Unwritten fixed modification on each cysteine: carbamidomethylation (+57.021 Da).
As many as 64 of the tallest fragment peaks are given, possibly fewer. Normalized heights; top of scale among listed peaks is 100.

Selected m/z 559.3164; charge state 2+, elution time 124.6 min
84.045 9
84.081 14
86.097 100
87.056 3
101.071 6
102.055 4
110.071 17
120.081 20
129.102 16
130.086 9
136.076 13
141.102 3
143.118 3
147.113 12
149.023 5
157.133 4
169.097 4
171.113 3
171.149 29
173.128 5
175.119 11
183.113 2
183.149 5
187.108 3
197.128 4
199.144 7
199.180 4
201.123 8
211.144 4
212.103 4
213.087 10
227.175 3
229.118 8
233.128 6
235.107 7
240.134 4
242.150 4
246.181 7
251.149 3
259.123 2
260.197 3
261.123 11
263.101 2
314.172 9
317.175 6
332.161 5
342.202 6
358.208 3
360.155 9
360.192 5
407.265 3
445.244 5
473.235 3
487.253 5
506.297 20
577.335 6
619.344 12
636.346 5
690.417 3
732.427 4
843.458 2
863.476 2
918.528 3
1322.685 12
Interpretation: GSIQLPDFIK, 99%
Elemental formula: C52H84N12O15; Monoisotopic mass: 1116.6179 Da; Backbone bonds with an ion: 5 of 9; Observed mass: 1116.618 Da
Annotation: Q-NH3 immonium 84.045 | K-NH3 immonium 84.081 | L/I immonium 86.097 | Q immonium 101.071 | F immonium 120.081 | y1-H2O 129.102 | y1-NH3 130.086 | y1 147.113 | b3-H2O 240.134 | y2 260.197 | y6-NH3 2+ 358.208 | internal PDF 360.155 | y3 407.265 | y5 619.344 | y6 732.427 | y7-NH3 843.458
Likely co-fragmented peptide: VVDLLAPYVK (2+), giving b2 199.144 | y2 246.181 | b3 314.172 | y4 506.297 | y5 577.335 | y6 690.417 | y8 918.528

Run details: Biological source: Schistosoma mansoni. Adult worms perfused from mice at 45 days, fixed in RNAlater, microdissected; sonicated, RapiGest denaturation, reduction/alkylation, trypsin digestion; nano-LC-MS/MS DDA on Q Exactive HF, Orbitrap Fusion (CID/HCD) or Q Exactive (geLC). Proteolysis was carried out with trypsin.